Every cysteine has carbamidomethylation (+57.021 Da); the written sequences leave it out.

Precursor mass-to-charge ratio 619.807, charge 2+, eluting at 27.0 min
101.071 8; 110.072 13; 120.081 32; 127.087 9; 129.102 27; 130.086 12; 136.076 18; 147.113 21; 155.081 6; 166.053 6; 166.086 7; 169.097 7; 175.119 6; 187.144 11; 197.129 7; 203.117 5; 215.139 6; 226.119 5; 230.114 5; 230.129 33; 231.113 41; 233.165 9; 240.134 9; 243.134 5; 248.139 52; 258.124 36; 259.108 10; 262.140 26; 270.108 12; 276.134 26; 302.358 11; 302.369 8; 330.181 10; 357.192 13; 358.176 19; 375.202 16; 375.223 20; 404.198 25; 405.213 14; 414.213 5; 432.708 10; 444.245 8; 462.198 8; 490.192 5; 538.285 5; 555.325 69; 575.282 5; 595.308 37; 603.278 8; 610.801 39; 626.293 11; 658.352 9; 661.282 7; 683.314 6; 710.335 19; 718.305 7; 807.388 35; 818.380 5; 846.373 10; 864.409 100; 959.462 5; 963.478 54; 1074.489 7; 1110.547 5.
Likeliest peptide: QFVGPDGYLDK
Posterior probability: 99%
Could also be: none found
Mods: none; Molecular formula: C57H83N13O18; Calculated mass: 1237.5979 Da; Backbone bonds with an ion: 10 of 10; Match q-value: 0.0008; Measured neutral mass: 1237.599 Da
What each peak is: 147.113 y1 | 262.140 y2 | 375.223 y3 | 538.285 y4 | 595.308 y5 | 710.335 y6 | 807.388 y7 | 404.198 y7^2+ | 864.409 y8 | 432.708 y8^2+ | 963.478 y9 | 1110.547 y10 | 276.134 b2 | 375.202 b3 | 129.102 y1-H2O | 130.086 y1-NH3 | 258.124 b2-H2O | 259.108 b2-NH3 | 357.192 b3-H2O | 358.176 b3-NH3 | 414.213 b4-H2O | 626.293 b6-H2O | 683.314 b7-H2O | 846.373 b8-H2O | 959.462 b9-H2O | 1074.489 b10-H2O | 101.071 a1 | 248.139 a2 | 610.801 p-H2O^2+ | 127.087 GP-CO internal | 155.081 GP internal | 270.108 GPD internal | 661.282 PDGYLD internal | 120.081 immonium F | 136.076 immonium Y

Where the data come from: Biological source: Legionella pneumophila. Sucrose gradient membrane fractionation into 12 fractions, optional 8 M urea extraction, SDS-PAGE, in-gel trypsin/chymotrypsin digestion; Easy-nLC 1200 reversed phase 57 or 87 min gradient, Q Exactive HF data-dependent HCD. Enzyme used for proteolysis: trypsin. Dissociation method: HCD.